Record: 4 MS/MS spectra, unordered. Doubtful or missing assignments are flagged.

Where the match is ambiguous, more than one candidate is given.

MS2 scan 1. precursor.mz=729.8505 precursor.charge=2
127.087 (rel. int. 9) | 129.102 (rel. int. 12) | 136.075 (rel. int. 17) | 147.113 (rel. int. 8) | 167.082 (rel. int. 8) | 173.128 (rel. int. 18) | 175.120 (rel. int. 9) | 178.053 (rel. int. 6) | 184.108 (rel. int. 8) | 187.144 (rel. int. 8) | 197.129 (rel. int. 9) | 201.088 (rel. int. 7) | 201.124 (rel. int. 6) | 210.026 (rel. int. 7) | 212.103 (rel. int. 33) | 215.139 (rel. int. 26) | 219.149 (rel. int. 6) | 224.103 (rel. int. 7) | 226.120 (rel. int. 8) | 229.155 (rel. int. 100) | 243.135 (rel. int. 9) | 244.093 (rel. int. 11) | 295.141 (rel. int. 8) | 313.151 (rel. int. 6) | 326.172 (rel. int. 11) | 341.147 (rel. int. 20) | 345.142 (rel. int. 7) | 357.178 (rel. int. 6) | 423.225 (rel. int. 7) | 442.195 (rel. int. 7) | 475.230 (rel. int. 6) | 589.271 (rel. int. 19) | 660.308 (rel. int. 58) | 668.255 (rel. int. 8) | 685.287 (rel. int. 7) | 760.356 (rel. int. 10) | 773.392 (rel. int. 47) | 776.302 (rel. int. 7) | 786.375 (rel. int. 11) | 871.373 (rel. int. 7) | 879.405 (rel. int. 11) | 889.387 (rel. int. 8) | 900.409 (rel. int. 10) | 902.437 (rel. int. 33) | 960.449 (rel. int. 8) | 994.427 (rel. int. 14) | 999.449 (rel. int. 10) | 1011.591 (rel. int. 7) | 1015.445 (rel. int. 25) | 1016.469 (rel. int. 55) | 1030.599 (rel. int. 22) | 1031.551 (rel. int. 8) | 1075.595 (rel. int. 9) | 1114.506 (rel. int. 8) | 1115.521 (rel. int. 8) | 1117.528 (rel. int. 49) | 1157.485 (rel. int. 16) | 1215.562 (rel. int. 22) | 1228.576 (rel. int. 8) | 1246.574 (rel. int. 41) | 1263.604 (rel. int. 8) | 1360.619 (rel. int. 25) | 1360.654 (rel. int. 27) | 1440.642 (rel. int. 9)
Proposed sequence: ELTVDNSFEFEK via the M+1 peak
Match probability: 80%
Assigned peaks:
127.087 (rel. int. 9) "?" | 129.102 (rel. int. 12) "y1-H2O" | 136.075 (rel. int. 17) "?" | 147.113 (rel. int. 8) "y1" | 167.082 (rel. int. 8) "?" | 173.128 (rel. int. 18) "?" | 175.120 (rel. int. 9) "?" | 178.053 (rel. int. 6) "?" | 184.108 (rel. int. 8) "?" | 187.144 (rel. int. 8) "?" | 197.129 (rel. int. 9) "?" | 201.088 (rel. int. 7) "?" | 201.124 (rel. int. 6) "?" | 210.026 (rel. int. 7) "?" | 212.103 (rel. int. 33) "?" | 215.139 (rel. int. 26) "a2" | 219.149 (rel. int. 6) "?" | 224.103 (rel. int. 7) "?" | 226.120 (rel. int. 8) "?" | 229.155 (rel. int. 100) "?" | 243.135 (rel. int. 9) "b2" | 244.093 (rel. int. 11) "?" | 295.141 (rel. int. 8) "?" | 313.151 (rel. int. 6) "?" | 326.172 (rel. int. 11) "b3-H2O" | 341.147 (rel. int. 20) "?" | 345.142 (rel. int. 7) "?" | 357.178 (rel. int. 6) "?" | 423.225 (rel. int. 7) "y3" | 442.195 (rel. int. 7) "y7-NH3²⁺" | 475.230 (rel. int. 6) "?" | 589.271 (rel. int. 19) "?" | 660.308 (rel. int. 58) "?" | 668.255 (rel. int. 8) "?" | 685.287 (rel. int. 7) "?" | 760.356 (rel. int. 10) "?" | 773.392 (rel. int. 47) "?" | 776.302 (rel. int. 7) "?" | 786.375 (rel. int. 11) "y6" | 871.373 (rel. int. 7) "?" | 879.405 (rel. int. 11) "?" | 889.387 (rel. int. 8) "b8-NH3" | 900.409 (rel. int. 10) "y7" | 902.437 (rel. int. 33) "?" | 960.449 (rel. int. 8) "?" | 994.427 (rel. int. 14) "?" | 999.449 (rel. int. 10) "?" | 1011.591 (rel. int. 7) "?" | 1015.445 (rel. int. 25) "y8" | 1016.469 (rel. int. 55) "?" | 1030.599 (rel. int. 22) "?" | 1031.551 (rel. int. 8) "?" | 1075.595 (rel. int. 9) "?" | 1114.506 (rel. int. 8) "y9" | 1115.521 (rel. int. 8) "?" | 1117.528 (rel. int. 49) "?" | 1157.485 (rel. int. 16) "?" | 1215.562 (rel. int. 22) "y10" | 1228.576 (rel. int. 8) "?" | 1246.574 (rel. int. 41) "?" | 1263.604 (rel. int. 8) "?" | 1360.619 (rel. int. 25) "?" | 1360.654 (rel. int. 27) "?" | 1440.642 (rel. int. 9) "?"

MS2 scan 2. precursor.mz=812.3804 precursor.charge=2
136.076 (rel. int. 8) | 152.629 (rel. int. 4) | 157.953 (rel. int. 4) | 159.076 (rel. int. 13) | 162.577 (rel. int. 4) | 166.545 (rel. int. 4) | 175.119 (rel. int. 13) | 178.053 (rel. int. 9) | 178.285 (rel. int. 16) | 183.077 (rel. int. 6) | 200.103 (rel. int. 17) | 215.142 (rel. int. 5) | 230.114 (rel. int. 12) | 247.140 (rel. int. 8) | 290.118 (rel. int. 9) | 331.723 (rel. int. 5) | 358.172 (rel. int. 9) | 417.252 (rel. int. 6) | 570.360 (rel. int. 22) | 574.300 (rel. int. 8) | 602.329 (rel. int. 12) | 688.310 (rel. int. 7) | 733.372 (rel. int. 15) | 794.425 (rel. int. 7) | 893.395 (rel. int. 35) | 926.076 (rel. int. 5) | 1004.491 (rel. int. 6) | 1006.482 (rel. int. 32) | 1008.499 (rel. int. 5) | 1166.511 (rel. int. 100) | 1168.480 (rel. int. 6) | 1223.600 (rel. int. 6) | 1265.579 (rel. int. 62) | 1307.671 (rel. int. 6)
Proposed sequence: SAAQVC[Carbamidomethyl]LC[Carbamidomethyl]MGQLER via the M+1 peak
Match probability: 99%
Molecular formula: C64H111N21O22S3; Cleavages seen: 9 of 13; Source protein: Bromodomain adjacent to zinc finger domain protein 2A (Baz2a, Q91YE5); Protein's organism: Mus musculus
Assigned peaks:
136.076 (rel. int. 8) "?" | 152.629 (rel. int. 4) "?" | 157.953 (rel. int. 4) "?" | 159.076 (rel. int. 13) "b2" | 162.577 (rel. int. 4) "?" | 166.545 (rel. int. 4) "?" | 175.119 (rel. int. 13) "y1" | 178.053 (rel. int. 9) "?" | 178.285 (rel. int. 16) "?" | 183.077 (rel. int. 6) "?" | 200.103 (rel. int. 17) "int. AQ" | 215.142 (rel. int. 5) "?" | 230.114 (rel. int. 12) "b3" | 247.140 (rel. int. 8) "?" | 290.118 (rel. int. 9) "?" | 331.723 (rel. int. 5) "?" | 358.172 (rel. int. 9) "b4" | 417.252 (rel. int. 6) "?" | 570.360 (rel. int. 22) "?" | 574.300 (rel. int. 8) "?" | 602.329 (rel. int. 12) "y5" | 688.310 (rel. int. 7) "?" | 733.372 (rel. int. 15) "y6" | 794.425 (rel. int. 7) "?" | 893.395 (rel. int. 35) "y7" | 926.076 (rel. int. 5) "?" | 1004.491 (rel. int. 6) "?" | 1006.482 (rel. int. 32) "y8" | 1008.499 (rel. int. 5) "?" | 1166.511 (rel. int. 100) "y9" | 1168.480 (rel. int. 6) "?" | 1223.600 (rel. int. 6) "?" | 1265.579 (rel. int. 62) "y10" | 1307.671 (rel. int. 6) "?"

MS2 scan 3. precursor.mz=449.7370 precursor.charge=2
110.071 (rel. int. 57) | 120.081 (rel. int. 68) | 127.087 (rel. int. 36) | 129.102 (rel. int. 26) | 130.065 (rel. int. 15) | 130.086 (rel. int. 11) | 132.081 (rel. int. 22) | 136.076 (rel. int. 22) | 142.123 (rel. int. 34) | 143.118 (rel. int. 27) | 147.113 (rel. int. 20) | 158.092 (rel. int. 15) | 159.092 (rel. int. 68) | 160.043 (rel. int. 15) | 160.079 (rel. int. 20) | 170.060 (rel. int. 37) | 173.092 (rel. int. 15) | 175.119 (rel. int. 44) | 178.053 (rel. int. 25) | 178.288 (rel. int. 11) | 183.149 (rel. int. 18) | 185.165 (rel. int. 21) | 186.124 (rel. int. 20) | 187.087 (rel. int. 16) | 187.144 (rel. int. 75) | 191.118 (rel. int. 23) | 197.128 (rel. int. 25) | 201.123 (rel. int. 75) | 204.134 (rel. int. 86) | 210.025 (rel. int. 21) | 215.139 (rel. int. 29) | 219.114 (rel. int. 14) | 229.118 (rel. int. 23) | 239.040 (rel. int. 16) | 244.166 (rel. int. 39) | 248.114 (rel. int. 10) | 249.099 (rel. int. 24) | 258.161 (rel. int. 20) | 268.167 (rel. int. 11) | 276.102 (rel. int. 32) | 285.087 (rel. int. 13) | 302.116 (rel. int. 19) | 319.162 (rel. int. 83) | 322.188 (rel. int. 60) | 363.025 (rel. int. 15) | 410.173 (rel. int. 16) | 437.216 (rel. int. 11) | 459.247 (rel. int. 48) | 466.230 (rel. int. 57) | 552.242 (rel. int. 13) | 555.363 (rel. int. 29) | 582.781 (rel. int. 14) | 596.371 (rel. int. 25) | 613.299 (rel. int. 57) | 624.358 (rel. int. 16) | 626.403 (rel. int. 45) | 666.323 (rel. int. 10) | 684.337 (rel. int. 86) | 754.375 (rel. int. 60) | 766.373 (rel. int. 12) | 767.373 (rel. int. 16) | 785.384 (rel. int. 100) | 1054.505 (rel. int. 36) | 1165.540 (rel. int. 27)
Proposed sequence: ITAFFDGK
Match probability: 99%
Molecular formula: C43H63N9O12; Error: -0.2 ppm; Cleavages seen: 7 of 7; Source protein: Scm polycomb group protein like 2 (Scml2, B1AVB3); Protein's organism: Mus musculus; Peptide ends: one end was not made by the enzyme
Assigned peaks:
110.071 (rel. int. 57) "?" | 120.081 (rel. int. 68) "imm(F)" | 127.087 (rel. int. 36) "?" | 129.102 (rel. int. 26) "y1-H2O" | 130.065 (rel. int. 15) "?" | 130.086 (rel. int. 11) "y1-NH3" | 132.081 (rel. int. 22) "?" | 136.076 (rel. int. 22) "?" | 142.123 (rel. int. 34) "?" | 143.118 (rel. int. 27) "?" | 147.113 (rel. int. 20) "y1" | 158.092 (rel. int. 15) "?" | 159.092 (rel. int. 68) "?" | 160.043 (rel. int. 15) "?" | 160.079 (rel. int. 20) "?" | 170.060 (rel. int. 37) "?" | 173.092 (rel. int. 15) "?" | 175.119 (rel. int. 44) "?" | 178.053 (rel. int. 25) "?" | 178.288 (rel. int. 11) "?" | 183.149 (rel. int. 18) "?" | 185.165 (rel. int. 21) "?" | 186.124 (rel. int. 20) "y2-H2O" | 187.087 (rel. int. 16) "?" | 187.144 (rel. int. 75) "a2" | 191.118 (rel. int. 23) "?" | 197.128 (rel. int. 25) "b2-H2O" | 201.123 (rel. int. 75) "?" | 204.134 (rel. int. 86) "y2" | 210.025 (rel. int. 21) "?" | 215.139 (rel. int. 29) "b2" | 219.114 (rel. int. 14) "?" | 229.118 (rel. int. 23) "?" | 239.040 (rel. int. 16) "?" | 244.166 (rel. int. 39) "?" | 248.114 (rel. int. 10) "?" | 249.099 (rel. int. 24) "?" | 258.161 (rel. int. 20) "?" | 268.167 (rel. int. 11) "b3-H2O" | 276.102 (rel. int. 32) "?" | 285.087 (rel. int. 13) "?" | 302.116 (rel. int. 19) "?" | 319.162 (rel. int. 83) "y3" | 322.188 (rel. int. 60) "?" | 363.025 (rel. int. 15) "?" | 410.173 (rel. int. 16) "int. FFD" | 437.216 (rel. int. 11) "?" | 459.247 (rel. int. 48) "?" | 466.230 (rel. int. 57) "y4" | 552.242 (rel. int. 13) "?" | 555.363 (rel. int. 29) "?" | 582.781 (rel. int. 14) "?" | 596.371 (rel. int. 25) "?" | 613.299 (rel. int. 57) "y5" | 624.358 (rel. int. 16) "?" | 626.403 (rel. int. 45) "?" | 666.323 (rel. int. 10) "y6-H2O" | 684.337 (rel. int. 86) "y6" | 754.375 (rel. int. 60) "?" | 766.373 (rel. int. 12) "?" | 767.373 (rel. int. 16) "y7-H2O" | 785.384 (rel. int. 100) "y7" | 1054.505 (rel. int. 36) "?" | 1165.540 (rel. int. 27) "?"

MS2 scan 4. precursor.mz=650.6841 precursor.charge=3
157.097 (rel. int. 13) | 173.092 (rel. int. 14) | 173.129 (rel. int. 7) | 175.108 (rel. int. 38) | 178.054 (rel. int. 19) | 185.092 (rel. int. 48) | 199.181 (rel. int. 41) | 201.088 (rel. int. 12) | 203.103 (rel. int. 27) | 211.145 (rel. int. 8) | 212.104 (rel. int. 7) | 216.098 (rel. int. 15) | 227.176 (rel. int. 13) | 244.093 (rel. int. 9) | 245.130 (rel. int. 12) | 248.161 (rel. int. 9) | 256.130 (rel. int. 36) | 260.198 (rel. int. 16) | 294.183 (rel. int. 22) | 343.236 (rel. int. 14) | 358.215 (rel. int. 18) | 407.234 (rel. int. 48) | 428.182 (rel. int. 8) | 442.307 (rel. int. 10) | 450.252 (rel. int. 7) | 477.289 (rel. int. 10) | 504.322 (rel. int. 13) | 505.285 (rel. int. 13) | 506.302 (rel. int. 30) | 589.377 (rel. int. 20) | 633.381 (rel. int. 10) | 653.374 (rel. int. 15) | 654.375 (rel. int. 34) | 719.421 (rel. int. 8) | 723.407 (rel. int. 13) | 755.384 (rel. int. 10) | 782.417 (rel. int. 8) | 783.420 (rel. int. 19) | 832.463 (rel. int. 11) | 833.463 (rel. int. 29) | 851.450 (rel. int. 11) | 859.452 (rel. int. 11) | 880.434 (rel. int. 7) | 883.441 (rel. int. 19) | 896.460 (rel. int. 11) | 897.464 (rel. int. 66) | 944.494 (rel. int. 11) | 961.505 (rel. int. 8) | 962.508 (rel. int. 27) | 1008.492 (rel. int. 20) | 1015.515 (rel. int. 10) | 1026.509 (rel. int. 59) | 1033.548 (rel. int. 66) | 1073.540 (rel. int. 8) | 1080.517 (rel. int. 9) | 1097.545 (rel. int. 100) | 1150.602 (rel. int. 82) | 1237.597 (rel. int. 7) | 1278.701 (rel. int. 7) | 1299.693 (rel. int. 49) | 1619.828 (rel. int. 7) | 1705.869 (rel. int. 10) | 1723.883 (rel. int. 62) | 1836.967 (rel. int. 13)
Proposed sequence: LLSQTEKPAVC[Carbamidomethyl]YQAITK
Match probability: 75%
Assigned peaks:
157.097 (rel. int. 13) "?" | 173.092 (rel. int. 14) "?" | 173.129 (rel. int. 7) "?" | 175.108 (rel. int. 38) "?" | 178.054 (rel. int. 19) "?" | 185.092 (rel. int. 48) "?" | 199.181 (rel. int. 41) "a2" | 201.088 (rel. int. 12) "?" | 203.103 (rel. int. 27) "?" | 211.145 (rel. int. 8) "?" | 212.104 (rel. int. 7) "?" | 216.098 (rel. int. 15) "?" | 227.176 (rel. int. 13) "b2" | 244.093 (rel. int. 9) "?" | 245.130 (rel. int. 12) "?" | 248.161 (rel. int. 9) "y2" | 256.130 (rel. int. 36) "?" | 260.198 (rel. int. 16) "?" | 294.183 (rel. int. 22) "?" | 343.236 (rel. int. 14) "y3-H2O" | 358.215 (rel. int. 18) "?" | 407.234 (rel. int. 48) "?" | 428.182 (rel. int. 8) "?" | 442.307 (rel. int. 10) "?" | 450.252 (rel. int. 7) "?" | 477.289 (rel. int. 10) "?" | 504.322 (rel. int. 13) "?" | 505.285 (rel. int. 13) "?" | 506.302 (rel. int. 30) "?" | 589.377 (rel. int. 20) "?" | 633.381 (rel. int. 10) "?" | 653.374 (rel. int. 15) "?" | 654.375 (rel. int. 34) "?" | 719.421 (rel. int. 8) "?" | 723.407 (rel. int. 13) "y6" | 755.384 (rel. int. 10) "?" | 782.417 (rel. int. 8) "?" | 783.420 (rel. int. 19) "?" | 832.463 (rel. int. 11) "?" | 833.463 (rel. int. 29) "?" | 851.450 (rel. int. 11) "?" | 859.452 (rel. int. 11) "?" | 880.434 (rel. int. 7) "?" | 883.441 (rel. int. 19) "y7" | 896.460 (rel. int. 11) "?" | 897.464 (rel. int. 66) "?" | 944.494 (rel. int. 11) "?" | 961.505 (rel. int. 8) "?" | 962.508 (rel. int. 27) "?" | 1008.492 (rel. int. 20) "?" | 1015.515 (rel. int. 10) "?" | 1026.509 (rel. int. 59) "?" | 1033.548 (rel. int. 66) "?" | 1073.540 (rel. int. 8) "?" | 1080.517 (rel. int. 9) "?" | 1097.545 (rel. int. 100) "?" | 1150.602 (rel. int. 82) "y10" | 1237.597 (rel. int. 7) "?" | 1278.701 (rel. int. 7) "y11" | 1299.693 (rel. int. 49) "?" | 1619.828 (rel. int. 7) "y14-NH3" | 1705.869 (rel. int. 10) "y15-H2O" | 1723.883 (rel. int. 62) "y15" | 1836.967 (rel. int. 13) "y16"

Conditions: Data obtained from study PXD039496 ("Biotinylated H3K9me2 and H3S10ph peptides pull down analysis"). Species sampled: Mus musculus. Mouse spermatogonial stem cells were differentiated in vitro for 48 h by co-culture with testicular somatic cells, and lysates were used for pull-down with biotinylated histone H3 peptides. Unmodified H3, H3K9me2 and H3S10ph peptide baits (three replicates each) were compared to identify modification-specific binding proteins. The digestion used trypsin. The measurements were made on Orbitrap Fusion Lumos. Note that fragments of known charge are reported as if singly charged.